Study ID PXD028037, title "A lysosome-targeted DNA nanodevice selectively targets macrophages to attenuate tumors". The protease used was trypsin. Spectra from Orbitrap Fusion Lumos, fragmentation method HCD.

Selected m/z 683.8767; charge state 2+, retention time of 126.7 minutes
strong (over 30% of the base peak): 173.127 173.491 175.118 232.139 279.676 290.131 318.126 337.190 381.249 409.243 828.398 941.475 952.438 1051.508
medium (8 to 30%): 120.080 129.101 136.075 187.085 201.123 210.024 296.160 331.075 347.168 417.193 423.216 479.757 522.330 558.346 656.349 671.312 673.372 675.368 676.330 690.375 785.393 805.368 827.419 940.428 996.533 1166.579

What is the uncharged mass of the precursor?
1365.739 Da, i.e. (m/z − 1.00728) × 2.

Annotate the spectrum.
175.118 (y1), 296.160 (b3), 381.249 (a4), 409.243 (b4), 423.216 (y7++), 479.757 (y8++), 522.330 (b5), 558.346 (y4), 656.349 (y5-NH3), 673.372 (y5), 675.368 (p-NH3++), 827.419 (y7-H2O), 828.398 (y7-NH3), 941.475 (y8-NH3)

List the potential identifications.
1. [Gln->pyro-Glu]-QLALIGDDINRR 99%

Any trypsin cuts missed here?
Yes, 1; the enzyme did not cut after R11.